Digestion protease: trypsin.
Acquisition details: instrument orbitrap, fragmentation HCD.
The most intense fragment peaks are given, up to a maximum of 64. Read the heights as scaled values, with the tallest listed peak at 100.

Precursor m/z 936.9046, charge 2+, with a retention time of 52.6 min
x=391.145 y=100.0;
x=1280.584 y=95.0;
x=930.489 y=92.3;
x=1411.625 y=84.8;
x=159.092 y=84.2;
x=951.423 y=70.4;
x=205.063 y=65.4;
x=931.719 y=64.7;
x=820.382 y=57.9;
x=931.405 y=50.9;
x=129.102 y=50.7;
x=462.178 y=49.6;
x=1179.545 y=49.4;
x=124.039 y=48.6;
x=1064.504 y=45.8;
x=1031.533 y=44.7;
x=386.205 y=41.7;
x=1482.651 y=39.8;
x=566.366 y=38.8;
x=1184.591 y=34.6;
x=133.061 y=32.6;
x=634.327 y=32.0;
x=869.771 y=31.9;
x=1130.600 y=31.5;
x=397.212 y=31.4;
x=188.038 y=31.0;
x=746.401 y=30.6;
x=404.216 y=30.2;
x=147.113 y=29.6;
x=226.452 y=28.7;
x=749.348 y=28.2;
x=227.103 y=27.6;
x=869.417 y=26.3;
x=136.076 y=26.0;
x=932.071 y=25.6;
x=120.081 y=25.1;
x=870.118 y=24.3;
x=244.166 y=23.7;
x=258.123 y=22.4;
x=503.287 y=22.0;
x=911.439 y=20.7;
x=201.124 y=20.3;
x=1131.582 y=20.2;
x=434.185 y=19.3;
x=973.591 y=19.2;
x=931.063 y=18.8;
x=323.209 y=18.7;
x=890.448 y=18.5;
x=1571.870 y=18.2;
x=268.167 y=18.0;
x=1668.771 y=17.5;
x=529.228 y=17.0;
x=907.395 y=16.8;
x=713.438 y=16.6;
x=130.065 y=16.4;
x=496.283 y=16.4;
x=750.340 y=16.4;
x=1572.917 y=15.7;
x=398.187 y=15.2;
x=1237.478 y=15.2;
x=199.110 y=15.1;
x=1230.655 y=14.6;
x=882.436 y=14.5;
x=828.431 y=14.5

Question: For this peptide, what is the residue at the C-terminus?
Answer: K, that is, lysine.

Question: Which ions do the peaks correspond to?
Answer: 147.11: y1, 404.22: y3, 503.29: y4, 634.33: y5, 749.35: y6, 820.38: y7, 951.42: y8, 1064.50: y9, 1179.55: y10, 1280.58: y11, 1411.63: y12, 1482.65: y13, 1668.77: y14, 205.06: b2, 391.15: b3, 462.18: b4, 129.10: y1-H2O, 386.21: y3-H2O, 434.19: a4, 258.12: int. WA, 159.09: immonium W

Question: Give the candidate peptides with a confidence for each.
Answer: {"GM(ox)WAMTDLMADMVEQK": 0.99}

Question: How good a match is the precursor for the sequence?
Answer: We calculate m/z 936.9036, so the error is +1.1 ppm.

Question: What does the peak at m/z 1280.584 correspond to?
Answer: Identity of m/z 1280.584: y11 - the last 11 residues (TDLMADMVEQK), charge 1+.

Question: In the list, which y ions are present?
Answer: y1, y3, y4, y5, y6, y7, y8, y9, y10, y11, y12, y13 and y14.

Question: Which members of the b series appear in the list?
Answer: b2, b3 and b4.